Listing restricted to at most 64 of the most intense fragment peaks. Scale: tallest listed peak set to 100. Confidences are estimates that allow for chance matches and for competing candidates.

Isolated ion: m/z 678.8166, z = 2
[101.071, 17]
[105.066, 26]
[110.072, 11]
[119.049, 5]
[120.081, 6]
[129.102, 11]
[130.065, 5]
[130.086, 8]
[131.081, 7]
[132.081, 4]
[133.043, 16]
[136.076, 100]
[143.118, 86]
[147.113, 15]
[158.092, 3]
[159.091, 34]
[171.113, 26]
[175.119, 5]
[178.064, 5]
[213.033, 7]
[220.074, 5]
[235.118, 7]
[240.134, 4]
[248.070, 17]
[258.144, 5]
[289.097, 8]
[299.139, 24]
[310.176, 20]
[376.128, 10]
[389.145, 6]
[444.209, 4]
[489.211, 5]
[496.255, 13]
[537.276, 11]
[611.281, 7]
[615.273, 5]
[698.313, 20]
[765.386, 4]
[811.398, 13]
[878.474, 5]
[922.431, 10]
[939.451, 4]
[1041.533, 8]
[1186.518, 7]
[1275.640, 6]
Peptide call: AVSC(+57.02)QLSDWYK - 0.99
Mods: carbamidomethylation on C4
Molecular formula: C60H89N15O19S
Precursor mass error: +0.5 ppm
Neutral mass: 1355.619 Da
Termini: one end was not made by the enzyme
Order not fixed by the main ion series: A1-V2
Fragment assignments:
| m/z | ion |
|---|---|
| 101.071 | Imm-Q |
| 129.102 | y1-H2O |
| 130.086 | y1-NH3 |
| 133.043 | Imm-C(cam) |
| 136.076 | Imm-Y |
| 143.118 | a2 |
| 147.113 | y1 |
| 159.091 | Imm-W |
| 171.113 | b2 |
| 220.074 | internal-SC(+57.02)-CO |
| 240.134 | b3-H2O |
| 248.070 | internal-SC(+57.02) |
| 258.144 | b3 |
| 289.097 | internal-C(+57.02)Q |
| 310.176 | y2 |
| 376.128 | internal-SC(+57.02)Q |
| 389.145 | internal-SDW |
| 444.209 | internal-QLSD |
| 489.211 | internal-SC(+57.02)QL |
| 496.255 | y3 |
| 611.281 | y4 |
| 698.313 | y5 |
| 811.398 | y6 |
| 922.431 | y7-NH3 |
| 939.451 | y7 |
| 1186.518 | y9 |

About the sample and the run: The biological material was derived from Mus musculus. The sample: strain: CD1; material: plasma; extract: heparin-bound fraction; health: normal pancreas. Protease used: trypsin. Note that the instrument was Q Exactive.